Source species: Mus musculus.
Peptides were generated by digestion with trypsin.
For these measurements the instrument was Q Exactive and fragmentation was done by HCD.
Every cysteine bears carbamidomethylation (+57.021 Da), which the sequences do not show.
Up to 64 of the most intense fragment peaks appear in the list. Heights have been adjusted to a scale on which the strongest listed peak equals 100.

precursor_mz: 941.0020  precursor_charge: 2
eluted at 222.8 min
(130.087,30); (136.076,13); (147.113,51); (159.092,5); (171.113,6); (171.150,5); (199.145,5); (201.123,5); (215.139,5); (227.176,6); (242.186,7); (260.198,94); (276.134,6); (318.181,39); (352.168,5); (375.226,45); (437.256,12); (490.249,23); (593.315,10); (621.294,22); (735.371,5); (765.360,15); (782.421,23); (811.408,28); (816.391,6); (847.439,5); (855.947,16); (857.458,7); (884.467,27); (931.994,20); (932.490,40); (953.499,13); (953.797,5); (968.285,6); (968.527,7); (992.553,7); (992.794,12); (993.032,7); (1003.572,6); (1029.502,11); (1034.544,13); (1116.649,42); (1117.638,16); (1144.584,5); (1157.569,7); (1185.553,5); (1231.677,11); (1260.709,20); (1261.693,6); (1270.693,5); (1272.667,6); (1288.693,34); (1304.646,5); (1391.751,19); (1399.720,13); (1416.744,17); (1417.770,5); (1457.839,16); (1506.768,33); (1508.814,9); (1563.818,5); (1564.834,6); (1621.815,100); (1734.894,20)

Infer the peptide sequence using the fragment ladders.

The neutral mass calculated from the precursor m/z 941.0020 and charge 2+ is 1879.989 Da.

y series, C-terminal end first, starting from the mass of water plus a proton (19.018):
y1 147.113: +128.095 = K
y2 260.198: +113.085 = L/I
y3 375.226: +115.028 = D
y4 490.249: +115.023 = D
y5 621.294: +131.045 = M
y(n) 1003.572: +382.278 = unidentified residues
y(n) 1116.649: +113.077 = L/I
y(n) 1231.677: +115.028 = D
y(n) 1288.693: +57.016 = G
y(n) 1416.744: +128.051 = Q
y(n) 1563.818: +147.074 = F
From the final y ion to the whole peptide (MH+): 317.18 = unidentified residues

b series, read from the N-terminus, starting from a proton (1.007):
b2 171.113: +170.106 = a gap, perhaps A + V, or G + L/I
b3 318.181: +147.068 = F
b5 593.315: +275.134 = a gap, perhaps F + Q, or K + M(+15.99)
b7 765.360: +172.045 = a gap, perhaps D + G
b9 1034.544: +269.184 = a gap, perhaps L/I + R
b11 1260.709: +226.165 = a mass that would fit L/I + L/I
b12 1391.751: +131.042 = M
b13 1506.768: +115.017 = D
b14 1621.815: +115.047 = D
b15 1734.894: +113.079 = L/I
From the end of the b ladder to the whole peptide (MH+, less water): 128.09 = K

Given the precursor mass, the b ion at 1034.544 and the y ion at 1003.572 break bonds that are 156.11 apart: R

Partial sequence: (170.106 Da)FFQGDLR(226.165 Da)MDDLK. L is written for L/I.

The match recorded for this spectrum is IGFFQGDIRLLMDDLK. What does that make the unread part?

170.106 = IG (calculated 170.106)
226.165 = LL (calculated 226.168)
Total: 1879.987 Da calculated, 1879.989 Da from the precursor.

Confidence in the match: almost certain, 99%
Ions assigned: 147.11 y(1)+ +K; 260.20 y(2)+ +L; 375.23 y(3)+ +D; 490.25 y(4)+ +D; 621.29 y(5)+ +M; 1003.57 y(8)+ +RLL; 1116.65 y(9)+ +I; 1231.68 y(10)+ +D; 1288.69 y(11)+ +G; 1416.74 y(12)+ +Q; 1563.82 y(13)+ +F; 782.42 y(13)++; 855.95 y(14)++ +F; 884.47 y(15)++ +G; 171.11 b(2)+ +IG; 318.18 b(3)+ +F; 593.32 b(5)+ +FQ; 765.36 b(7)+ +GD; 1034.54 b(9)+ +IR; 1260.71 b(11)+ +LL; 1391.75 b(12)+ +M; 1506.77 b(13)+ +D; 1621.82 b(14)+ +D; 811.41 b(14)++; 1734.89 b(15)+ +L; 130.09 y(1)-NH3+; 242.19 y(2)-H2O+; 1270.69 y(11)-H2O+; 1399.72 y(12)-NH3+; 847.44 y(14)-NH3++; 931.99 precursor-H2O++; 932.49 precursor-NH3++; 227.18 int(LL); 276.13 int(FQ); 352.17 int(GFF); 1564.83 y(13)+ isotope